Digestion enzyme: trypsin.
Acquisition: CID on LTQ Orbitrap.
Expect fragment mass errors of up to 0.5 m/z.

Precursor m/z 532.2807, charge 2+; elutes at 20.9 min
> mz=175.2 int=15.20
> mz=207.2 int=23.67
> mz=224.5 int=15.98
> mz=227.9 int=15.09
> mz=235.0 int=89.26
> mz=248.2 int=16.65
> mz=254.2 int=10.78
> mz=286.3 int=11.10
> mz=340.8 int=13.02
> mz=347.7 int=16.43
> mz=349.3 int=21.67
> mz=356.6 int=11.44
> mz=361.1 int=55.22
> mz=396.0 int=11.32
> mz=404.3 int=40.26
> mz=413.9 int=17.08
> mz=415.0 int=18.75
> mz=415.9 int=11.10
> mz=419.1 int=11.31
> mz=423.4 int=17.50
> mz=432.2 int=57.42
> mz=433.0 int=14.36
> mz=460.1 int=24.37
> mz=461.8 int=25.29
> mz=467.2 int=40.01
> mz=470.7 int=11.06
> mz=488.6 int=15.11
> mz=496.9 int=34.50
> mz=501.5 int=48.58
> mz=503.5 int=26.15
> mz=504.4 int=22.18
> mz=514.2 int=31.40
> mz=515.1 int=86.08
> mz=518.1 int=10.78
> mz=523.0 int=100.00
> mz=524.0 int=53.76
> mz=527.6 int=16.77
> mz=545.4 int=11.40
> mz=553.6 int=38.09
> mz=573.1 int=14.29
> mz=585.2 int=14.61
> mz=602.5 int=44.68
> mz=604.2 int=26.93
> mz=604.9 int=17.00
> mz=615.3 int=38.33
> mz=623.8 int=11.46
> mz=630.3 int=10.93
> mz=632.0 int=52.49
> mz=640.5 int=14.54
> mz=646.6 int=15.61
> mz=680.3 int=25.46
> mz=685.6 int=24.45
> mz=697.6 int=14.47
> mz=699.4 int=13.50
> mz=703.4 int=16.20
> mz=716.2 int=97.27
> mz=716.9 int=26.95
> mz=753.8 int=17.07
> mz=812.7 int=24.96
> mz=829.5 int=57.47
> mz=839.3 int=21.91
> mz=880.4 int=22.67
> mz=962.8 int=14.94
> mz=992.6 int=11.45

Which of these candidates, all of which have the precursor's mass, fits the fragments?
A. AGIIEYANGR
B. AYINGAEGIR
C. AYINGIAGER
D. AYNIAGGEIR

AYINGIAGER, labeled C. How many b and y ions does each candidate match? 3 for A, 11 for B, 15 for C and 9 for D.

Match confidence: 0.99
Labelled peaks: {"y1 +R": 175.2, "y3 +GE": 361.1, "y4 +A": 432.2, "y5 +I": 545.4, "y6 +G": 602.5, "y7 +N": 716.2, "y8 +I": 829.5, "y9 +Y": 992.6, "y9++": 496.9, "b2 +AY": 235.0, "b7": 703.4, "a2": 207.2, "precursor-H2O++": 523.0}